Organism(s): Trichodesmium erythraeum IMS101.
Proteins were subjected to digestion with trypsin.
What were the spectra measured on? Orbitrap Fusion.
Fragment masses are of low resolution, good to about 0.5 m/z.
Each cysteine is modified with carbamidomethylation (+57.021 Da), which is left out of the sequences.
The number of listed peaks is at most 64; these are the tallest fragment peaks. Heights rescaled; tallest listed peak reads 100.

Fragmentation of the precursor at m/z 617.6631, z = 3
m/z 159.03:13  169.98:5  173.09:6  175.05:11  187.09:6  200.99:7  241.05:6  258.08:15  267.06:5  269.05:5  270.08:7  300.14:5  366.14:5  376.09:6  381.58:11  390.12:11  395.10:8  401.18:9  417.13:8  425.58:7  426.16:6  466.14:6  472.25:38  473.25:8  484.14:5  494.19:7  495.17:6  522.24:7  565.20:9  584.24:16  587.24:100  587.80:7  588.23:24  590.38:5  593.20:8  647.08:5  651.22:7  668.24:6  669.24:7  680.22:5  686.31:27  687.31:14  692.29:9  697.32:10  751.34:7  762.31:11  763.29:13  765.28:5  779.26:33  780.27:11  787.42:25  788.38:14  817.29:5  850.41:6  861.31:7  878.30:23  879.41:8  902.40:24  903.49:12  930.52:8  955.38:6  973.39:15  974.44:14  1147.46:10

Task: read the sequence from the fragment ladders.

The precursor has m/z 617.6631 and charge 3+, which gives a neutral mass of 1849.967 Da.

y ions read from the C-terminal end; the starting point is water plus a proton (19.018):
y1 175.05: +156.03 = R
y3 401.18: +226.13 = tentatively E + P, or L/I + L/I, order unknown
y4 472.25: +71.07 = A
y5 587.24: +114.99 = D
y6 686.31: +99.07 = V
y7 787.42: +101.11 = T
y8 902.40: +114.98 = D
y9 973.39: +70.99 = A
Subtract the last y ion from the whole peptide (MH+): 877.58 = a stretch that the mass alone does not identify

For the b series, read from the N-terminus and start from a proton (1.007):
b 522.24: +521.23 = a stretch that the mass alone does not identify
b 651.22: +128.98 = E
b 779.26: +128.04 = K/Q
b 878.30: +99.04 = V

Combined: [521.23 Da]E(K/Q)VADTVDA[226.13 Da]R. These steps give only the mass of each gap.

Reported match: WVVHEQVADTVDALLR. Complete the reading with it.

- WVVH: calculated 521.275, observed 521.23
- LL: calculated 226.168, observed 226.13
The peptide's calculated mass is 1849.969 Da.

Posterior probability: 99%
Fragment ions:
* 175.05 = y1
* 401.18 = y3
* 472.25 = y4
* 587.24 = y5
* 686.31 = y6
* 787.42 = y7
* 902.40 = y8
* 973.39 = y9
* 522.24 = b4
* 651.22 = b5
* 779.26 = b6
* 390.12 = b6 2+
* 878.30 = b7
* 270.08 = y2-H2O
* 668.24 = y6-H2O
* 955.38 = y9-H2O
* 762.31 = b6-NH3
* 861.31 = b7-NH3
* 466.14 = b8-H2O 2+
* 1147.46 = b10-H2O
* 258.08 = a2
* 494.19 = a4
* 751.34 = a6
* 850.41 = a7
* 159.03 = imm(W)
* 473.25 = y4 iso1
* 687.31 = y6 iso1
* 780.27 = b6 iso1
* 788.38 = y7 iso1
* 879.41 = b7 iso1
* 903.49 = y8 iso1